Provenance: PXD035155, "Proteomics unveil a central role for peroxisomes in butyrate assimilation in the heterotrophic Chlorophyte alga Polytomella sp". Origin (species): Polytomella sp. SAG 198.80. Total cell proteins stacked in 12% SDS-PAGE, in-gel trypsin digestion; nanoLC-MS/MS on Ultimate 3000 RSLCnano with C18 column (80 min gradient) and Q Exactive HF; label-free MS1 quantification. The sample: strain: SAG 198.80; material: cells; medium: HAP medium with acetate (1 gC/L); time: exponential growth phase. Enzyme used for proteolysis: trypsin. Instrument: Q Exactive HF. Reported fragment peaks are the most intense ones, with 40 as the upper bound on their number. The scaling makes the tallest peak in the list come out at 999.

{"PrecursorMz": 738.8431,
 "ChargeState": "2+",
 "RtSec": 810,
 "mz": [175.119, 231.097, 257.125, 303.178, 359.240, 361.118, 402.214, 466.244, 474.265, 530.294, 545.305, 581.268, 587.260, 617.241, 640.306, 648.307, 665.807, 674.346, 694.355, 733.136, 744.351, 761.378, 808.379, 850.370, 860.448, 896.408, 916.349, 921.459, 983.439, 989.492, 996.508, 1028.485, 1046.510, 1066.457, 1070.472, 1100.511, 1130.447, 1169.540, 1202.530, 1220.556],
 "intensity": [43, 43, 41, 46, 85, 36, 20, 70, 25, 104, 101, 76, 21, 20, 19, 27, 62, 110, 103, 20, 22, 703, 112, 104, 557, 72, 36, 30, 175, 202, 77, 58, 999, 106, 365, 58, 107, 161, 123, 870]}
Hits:
#1 AGQC(+71.04)GEVSEADLAR (90%)
Chemical formula: C58H97N19O24S
Error: +2.8 ppm
Explained intensity: 64%
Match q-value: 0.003
Residues the ladder does not order: A1-Q3, L12-A13
Ion assignments:
175.12 → y1
257.13 → b3
359.24 → y3
361.12 → int C(+71.04)GE
474.27 → y4
545.31 → y5
617.24 → b6
665.81 → y12-H2O²⁺
674.35 → y6
744.35 → y7-NH3
761.38 → y7
860.45 → y8
989.49 → y9
1046.51 → y10
1220.56 → y11